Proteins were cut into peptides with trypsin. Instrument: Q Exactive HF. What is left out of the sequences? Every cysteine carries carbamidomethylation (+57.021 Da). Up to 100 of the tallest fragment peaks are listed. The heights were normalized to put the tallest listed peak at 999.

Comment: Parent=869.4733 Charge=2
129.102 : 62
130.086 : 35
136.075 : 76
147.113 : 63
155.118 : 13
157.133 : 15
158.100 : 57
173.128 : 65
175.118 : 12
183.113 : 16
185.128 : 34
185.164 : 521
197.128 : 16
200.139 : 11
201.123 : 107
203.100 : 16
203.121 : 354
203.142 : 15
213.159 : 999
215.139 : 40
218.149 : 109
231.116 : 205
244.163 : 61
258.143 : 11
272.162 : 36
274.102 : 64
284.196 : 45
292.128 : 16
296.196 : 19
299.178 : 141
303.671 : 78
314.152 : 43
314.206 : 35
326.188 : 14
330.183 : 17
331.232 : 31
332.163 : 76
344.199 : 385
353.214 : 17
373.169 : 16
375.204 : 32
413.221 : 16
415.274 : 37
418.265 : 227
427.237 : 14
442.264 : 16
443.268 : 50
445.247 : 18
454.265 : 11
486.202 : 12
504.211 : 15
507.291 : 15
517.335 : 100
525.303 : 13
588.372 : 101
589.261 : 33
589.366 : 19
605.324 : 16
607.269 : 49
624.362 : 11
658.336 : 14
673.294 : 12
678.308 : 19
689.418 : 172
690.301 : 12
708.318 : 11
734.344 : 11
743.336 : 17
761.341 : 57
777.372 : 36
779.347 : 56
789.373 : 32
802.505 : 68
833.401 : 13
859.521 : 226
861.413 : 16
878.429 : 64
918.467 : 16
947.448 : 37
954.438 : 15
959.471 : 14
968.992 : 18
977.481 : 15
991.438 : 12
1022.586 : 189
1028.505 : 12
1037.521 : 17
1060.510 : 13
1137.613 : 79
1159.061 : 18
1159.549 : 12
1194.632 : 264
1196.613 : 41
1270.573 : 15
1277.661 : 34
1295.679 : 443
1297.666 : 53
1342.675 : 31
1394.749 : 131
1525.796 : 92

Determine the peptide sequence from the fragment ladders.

For precursor m/z 869.4733 and charge 2+: neutral mass 1736.932 Da.

Reading from the C-terminal end, the y series starts at water plus a proton (19.018):
y1 147.113: +128.095 = K
y2 218.149: +71.036 = A
y3 331.232: +113.083 = L/I
y4 418.265: +87.033 = S
y5 517.335: +99.070 = V
y6 588.372: +71.037 = A
y7 689.418: +101.046 = T
y8 802.505: +113.087 = L/I
y9 859.521: +57.016 = G
y10 1022.586: +163.065 = Y
y11 1137.613: +115.027 = D
y12 1194.632: +57.019 = G
y13 1295.679: +101.047 = T
y14 1394.749: +99.070 = V
y15 1525.796: +131.047 = M
Final y -> MH+: 212.14 = a gap consistent with L/I + V

Take a proton (1.007) as the start and read the b series from the N-terminus:
b2 213.159: +212.152 = a gap consistent with L/I + V
b3 344.199: +131.040 = M
b4 443.268: +99.069 = V

Sequence with mass gaps: [212.152]MVTGDYGLTAVSLAK. Each L may be isoleucine.

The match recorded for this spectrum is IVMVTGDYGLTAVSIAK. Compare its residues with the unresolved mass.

IV weighs 212.152, for the gap of 212.152.
The whole peptide comes to 1736.938 Da, against 1736.932 measured.

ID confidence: 99%
Fragment matches: {"129.102": "y_1-18", "130.086": "y_1-17", "136.075": "imm(Y)", "147.113": "y_1", "157.133": "internal IA-28", "185.128": "internal IA", "185.164": "a_2", "197.128": "internal LT-18", "200.139": "y_2-18", "201.123": "y_2-17", "203.121": "internal VM-28", "213.159": "b_2", "215.139": "internal LT", "218.149": "y_2", "231.116": "internal VM", "258.143": "internal VTG", "272.162": "internal GLT", "274.102": "internal TGD", "314.152": "internal MVT-18", "314.206": "y_3-17", "326.188": "b_3-18", "330.183": "internal VMV", "331.232": "y_3", "332.163": "internal MVT", "344.199": "b_3", "373.169": "internal VTGD", "415.274": "a_4", "418.265": "y_4", "443.268": "b_4", "517.335": "y_5", "588.372": "y_6", "689.418": "y_7", "802.505": "y_8", "859.521": "y_9", "861.413": "b_8-18", "1022.586": "y_10", "1137.613": "y_11", "1194.632": "y_12", "1277.661": "y_13-18", "1295.679": "y_13", "1394.749": "y_14", "1525.796": "y_15"}